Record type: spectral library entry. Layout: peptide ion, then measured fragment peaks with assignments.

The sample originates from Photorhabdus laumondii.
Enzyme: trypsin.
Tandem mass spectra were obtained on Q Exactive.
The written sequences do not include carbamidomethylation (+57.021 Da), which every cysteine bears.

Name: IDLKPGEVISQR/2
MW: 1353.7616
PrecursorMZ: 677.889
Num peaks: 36
129.103 736
136.076 14
159.092 10
175.119 67 y1+
197.165 13
201.124 24 a2+
215.103 11
229.119 135 b2+
230.125 12 b2+ iso1
242.186 195 internal LK
258.124 13
290.132 11
302.172 10
314.204 10 a3+
318.128 15
331.221 17
339.203 26
342.202 62 b3+
357.214 24 internal DLK
383.193 14 internal PGEV
390.211 20 y3+
443.243 102 y8++
452.288 16 b4-H2O+
470.298 15 b4+
503.294 18 y4+
507.291 112 y9++
563.833 74 y10++
602.363 33 y5+
621.346 32 y11++
731.403 10 y6+
788.427 45 y7+
868.455 20 y8-NH3+
885.480 999 y8+
1013.574 34 y9+
1014.538 14
1126.610 13
Certainty: 99%